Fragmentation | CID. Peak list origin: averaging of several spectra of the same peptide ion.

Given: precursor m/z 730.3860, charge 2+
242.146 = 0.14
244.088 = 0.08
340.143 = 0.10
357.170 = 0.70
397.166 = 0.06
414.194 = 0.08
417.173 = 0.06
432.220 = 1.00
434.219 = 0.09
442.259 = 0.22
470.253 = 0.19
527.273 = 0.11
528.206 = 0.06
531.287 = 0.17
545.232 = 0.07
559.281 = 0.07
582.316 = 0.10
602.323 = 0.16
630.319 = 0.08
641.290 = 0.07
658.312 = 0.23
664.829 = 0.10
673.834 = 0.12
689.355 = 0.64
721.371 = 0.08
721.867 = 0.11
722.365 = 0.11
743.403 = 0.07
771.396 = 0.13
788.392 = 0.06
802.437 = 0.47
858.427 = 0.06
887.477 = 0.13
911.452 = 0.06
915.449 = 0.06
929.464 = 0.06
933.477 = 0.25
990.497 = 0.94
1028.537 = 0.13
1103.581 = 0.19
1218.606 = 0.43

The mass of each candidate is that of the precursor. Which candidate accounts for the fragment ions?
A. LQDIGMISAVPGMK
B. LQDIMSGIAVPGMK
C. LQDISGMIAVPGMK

A, sequence LQDIGMISAVPGMK. Matched b and y ions: 19 for A, 13 for B and 13 for C.

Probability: 0.99
Labelled peaks: b2 (242.146); int. QD (244.088); b3-NH3 (340.143); b3 (357.170); int. QDIG (414.194); int. DIGM (417.173); y4 (432.220); a4 (442.259); b4 (470.253); b5 (527.273); y5 (531.287); y6 (602.323); a6 (630.319); b6-NH3 (641.290); b6 (658.312); y13-H2O^2 (664.829); y13^2 (673.834); y7 (689.355); precursor-H2O^2 (721.371); precursor-NH3^2 (721.867); precursor-NH3^2 isotope (722.365); a7 (743.403); b7 (771.396); y8 (802.437); b8 (858.427); b9-H2O (911.452); b9 (929.464); y9 (933.477); y10 (990.497); b10 (1028.537); y11 (1103.581); y12 (1218.606)